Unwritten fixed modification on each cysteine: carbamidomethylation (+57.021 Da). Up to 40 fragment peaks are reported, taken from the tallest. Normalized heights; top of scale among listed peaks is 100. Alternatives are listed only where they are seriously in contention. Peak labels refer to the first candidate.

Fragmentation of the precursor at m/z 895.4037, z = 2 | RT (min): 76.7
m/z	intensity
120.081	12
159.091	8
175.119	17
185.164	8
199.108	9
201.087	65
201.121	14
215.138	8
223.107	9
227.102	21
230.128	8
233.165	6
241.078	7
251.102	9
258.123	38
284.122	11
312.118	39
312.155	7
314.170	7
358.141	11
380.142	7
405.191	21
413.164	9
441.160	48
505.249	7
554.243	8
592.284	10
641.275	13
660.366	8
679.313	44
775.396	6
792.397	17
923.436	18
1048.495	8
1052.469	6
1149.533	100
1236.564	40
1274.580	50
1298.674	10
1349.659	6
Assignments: 175.119 -> y1, 505.249 -> y4, 592.284 -> y5, 679.313 -> y6, 792.397 -> y7, 923.436 -> y8, 1052.469 -> y9, 1149.533 -> y10, 1236.564 -> y11, 1349.659 -> y12, 241.078 -> b2, 312.118 -> b3, 441.160 -> b4, 554.243 -> b5, 641.275 -> b6, 284.122 -> a3, 413.164 -> a4, 199.108 -> int(PE-CO), 201.087 -> int(EA), 201.121 -> int(LS), 227.102 -> int(PE), 314.170 -> int(AEL), 358.141 -> int(PEM), 159.091 -> imm(W)
Best candidate: [Gln->pyro-Glu]-QEAELSPEMISSGSWR (0.99)
PTMs: cyclisation to pyroglutamate on the N-terminus | Chemical formula: C76H116N20O28S | Monoisotopic mass: 1788.7989 Da | Precursor error: -3.4 ppm | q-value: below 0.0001 | From protein: Phenylalanine--tRNA ligase alpha subunit (Farsa, Q8C0C7) | Residues: 188-203 | Organism: Mus musculus | Residues whose order the peaks leave open: Q1-E2, G13-W15

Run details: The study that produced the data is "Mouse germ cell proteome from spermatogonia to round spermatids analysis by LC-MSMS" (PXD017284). The origin of the sample is Mus musculus. Sample conditions: material: male germ cells; fraction: fraction 1. The protease used was trypsin. The instrument in this experiment was Q Exactive HF; ions were fragmented by HCD.